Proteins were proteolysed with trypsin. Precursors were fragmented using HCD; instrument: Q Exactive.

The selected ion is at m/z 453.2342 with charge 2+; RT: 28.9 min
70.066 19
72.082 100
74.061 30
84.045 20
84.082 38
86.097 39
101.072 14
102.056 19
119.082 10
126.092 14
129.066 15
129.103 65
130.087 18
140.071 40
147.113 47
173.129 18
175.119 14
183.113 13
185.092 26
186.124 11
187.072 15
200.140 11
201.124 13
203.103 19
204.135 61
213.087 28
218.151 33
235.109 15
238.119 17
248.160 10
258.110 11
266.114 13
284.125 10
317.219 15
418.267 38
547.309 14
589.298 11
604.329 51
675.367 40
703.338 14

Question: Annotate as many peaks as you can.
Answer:
ion	m/z
y1 +K	147.113
y2 +G	204.135
y3 +L	317.219
y4 +T	418.267
y5 +E	547.309
y6 +G	604.329
y7 +A	675.367
y1-H2O	129.103
y1-NH3	130.087
y2-H2O	186.124
y4-NH3++	201.124
b2-H2O	213.087
b3-H2O	284.125
a1	102.056
a2	203.103
internal AG-CO	101.072
internal AG	129.066
internal GE	187.072
internal AGE	258.110
imm(T)	74.061
imm(E-H2O)	84.045
imm(K-NH3)	84.082
imm(L/I)	86.097

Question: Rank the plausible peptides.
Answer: ETAGETLGK
How sure: 99%

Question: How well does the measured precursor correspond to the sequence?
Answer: From the calculated m/z, 453.2324, an error of +4.0 ppm follows.

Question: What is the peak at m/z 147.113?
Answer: The peak at m/z 147.113 is the ion y1, which here means the last residue (K), charge 1+.

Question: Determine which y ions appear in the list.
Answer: y1, y2, y3, y4, y5, y6 and y7.